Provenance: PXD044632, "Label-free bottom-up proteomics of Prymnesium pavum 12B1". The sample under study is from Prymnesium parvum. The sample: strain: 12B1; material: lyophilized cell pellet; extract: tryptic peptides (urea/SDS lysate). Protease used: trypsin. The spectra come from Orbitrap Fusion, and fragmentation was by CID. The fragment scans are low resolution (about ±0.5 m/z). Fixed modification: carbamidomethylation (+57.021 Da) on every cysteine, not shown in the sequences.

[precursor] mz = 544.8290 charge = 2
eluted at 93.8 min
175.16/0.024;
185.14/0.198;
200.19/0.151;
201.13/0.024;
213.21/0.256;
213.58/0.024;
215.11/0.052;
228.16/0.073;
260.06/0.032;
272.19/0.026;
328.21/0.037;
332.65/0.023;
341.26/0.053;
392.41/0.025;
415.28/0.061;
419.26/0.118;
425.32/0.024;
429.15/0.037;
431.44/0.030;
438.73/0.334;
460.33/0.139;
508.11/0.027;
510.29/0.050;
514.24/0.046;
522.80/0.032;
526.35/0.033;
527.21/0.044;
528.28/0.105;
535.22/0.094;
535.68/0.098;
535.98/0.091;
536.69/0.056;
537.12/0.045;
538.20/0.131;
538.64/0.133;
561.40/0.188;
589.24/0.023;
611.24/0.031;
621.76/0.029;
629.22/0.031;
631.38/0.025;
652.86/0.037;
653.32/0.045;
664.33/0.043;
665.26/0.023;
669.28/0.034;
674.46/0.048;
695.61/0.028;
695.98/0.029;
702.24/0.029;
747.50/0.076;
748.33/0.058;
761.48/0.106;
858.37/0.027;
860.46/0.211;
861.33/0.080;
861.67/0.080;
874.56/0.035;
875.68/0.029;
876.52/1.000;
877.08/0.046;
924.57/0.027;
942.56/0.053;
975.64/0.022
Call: LVDSITSLLK, confident
Chemical formula: C49H89N11O16
Calculated mass: 1087.6489 Da
Precursor error: -5.0 ppm
Explained intensity: 52%
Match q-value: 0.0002
Protein: ubiquitinyl hydrolase 1 (AB1Y20_014561, A0AB34IED0)
Location: 1450-1459
Species: Prymnesium parvum
Measured neutral mass: 1087.643 Da
Order not fixed by the main ion series: S7-L9
Annotation: y4 (460.33), y5 (561.40), y6 (674.46), y7 (761.48), y8 (876.52), y8++ (438.73), y9 (975.64), b2 (213.21), b3 (328.21), b4 (415.28), b5 (528.28), b9 (942.56), b5-H2O (510.29), b9-H2O (924.57), a2 (185.14), p-H2O++ (535.68)